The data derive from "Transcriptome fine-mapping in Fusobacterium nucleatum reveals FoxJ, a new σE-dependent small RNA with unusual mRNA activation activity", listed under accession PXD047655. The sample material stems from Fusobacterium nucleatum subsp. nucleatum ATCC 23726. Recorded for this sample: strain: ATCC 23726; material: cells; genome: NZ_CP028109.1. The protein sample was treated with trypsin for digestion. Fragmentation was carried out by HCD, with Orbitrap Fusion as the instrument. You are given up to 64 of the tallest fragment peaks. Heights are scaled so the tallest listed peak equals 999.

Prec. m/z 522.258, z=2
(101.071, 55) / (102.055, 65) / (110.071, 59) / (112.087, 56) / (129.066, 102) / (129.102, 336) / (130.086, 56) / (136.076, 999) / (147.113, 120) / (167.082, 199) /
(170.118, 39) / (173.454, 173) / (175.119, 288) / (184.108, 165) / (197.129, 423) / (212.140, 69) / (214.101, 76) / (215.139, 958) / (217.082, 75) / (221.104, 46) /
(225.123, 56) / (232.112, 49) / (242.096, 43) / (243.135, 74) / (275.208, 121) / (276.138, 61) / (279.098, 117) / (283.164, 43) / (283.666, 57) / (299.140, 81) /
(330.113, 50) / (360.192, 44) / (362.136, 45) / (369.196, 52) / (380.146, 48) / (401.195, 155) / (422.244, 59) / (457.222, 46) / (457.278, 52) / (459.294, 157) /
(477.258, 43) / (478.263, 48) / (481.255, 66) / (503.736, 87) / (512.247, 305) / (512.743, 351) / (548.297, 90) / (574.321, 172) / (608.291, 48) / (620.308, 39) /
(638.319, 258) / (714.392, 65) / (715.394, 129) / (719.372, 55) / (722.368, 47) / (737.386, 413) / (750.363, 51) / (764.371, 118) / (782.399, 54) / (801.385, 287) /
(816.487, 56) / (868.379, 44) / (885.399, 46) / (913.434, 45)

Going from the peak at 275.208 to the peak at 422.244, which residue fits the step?
Taking the difference yields 147.036, in agreement with methionine (M) with oxidation, residue mass 147.035.

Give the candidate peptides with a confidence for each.
EIYDTM[Oxidation]KK (0.98)

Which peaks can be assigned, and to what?
147.11 is y1 | 275.21 is y2 | 422.24 is y3 | 638.32 is y5 | 801.39 is y6 | 401.20 is y6²⁺ | 243.14 is b2 | 129.10 is y1-H2O | 130.09 is y1-NH3 | 459.29 is y4-CH4SO | 574.32 is y5-CH4SO | 620.31 is y5-H2O | 737.39 is y6-CH4SO | 369.20 is y6-CH4SO²⁺ | 225.12 is b2-H2O | 102.06 is a1 | 215.14 is a2 | 362.14 is internal-YDT-H2O | 380.15 is internal-YDT | 136.08 is Y immonium

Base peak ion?
The peak at m/z 136.076 is assigned to Y immonium, which represents the immonium ion of tyrosine.

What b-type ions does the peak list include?
b2.